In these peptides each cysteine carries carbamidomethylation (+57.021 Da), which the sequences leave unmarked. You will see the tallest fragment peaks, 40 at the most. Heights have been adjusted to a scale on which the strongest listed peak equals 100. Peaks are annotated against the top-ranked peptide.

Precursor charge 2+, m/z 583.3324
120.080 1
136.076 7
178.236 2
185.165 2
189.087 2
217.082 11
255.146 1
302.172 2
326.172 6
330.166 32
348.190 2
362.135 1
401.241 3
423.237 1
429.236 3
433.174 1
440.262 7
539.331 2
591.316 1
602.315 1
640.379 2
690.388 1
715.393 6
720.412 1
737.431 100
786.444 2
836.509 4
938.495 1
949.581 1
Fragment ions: a2+ = 189.09 | b2+ = 217.08 | y2-NH3+ = 255.15 | a3+ = 302.17 | b3+ = 330.17 | a4+ = 401.24 | y4-NH3+ = 423.24 | b4+ = 429.24 | y4+ = 440.26 | y5+ = 539.33 | y6+ = 640.38 | y7+ = 737.43 | y9+ = 949.58
Hits: {"TDLVPTVPAPR": 0.99}
Share of listed intensity explained: 81%
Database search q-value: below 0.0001
Order not shown by the fragments: T1-D2, P8-R11

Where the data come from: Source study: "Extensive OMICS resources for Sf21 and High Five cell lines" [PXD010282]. The study's record names Spodoptera frugiperda and Trichoplusia ni. The sample: strain: High Five; material: cells; extract: tryptic peptides, high pH reversed-phase prefractionated; method: MaxQuant Andromeda peak list, HCD FTMS. Enzymatic digestion was performed using trypsin. Fragment peaks have been charge-reduced to 1+ wherever their charge could be determined.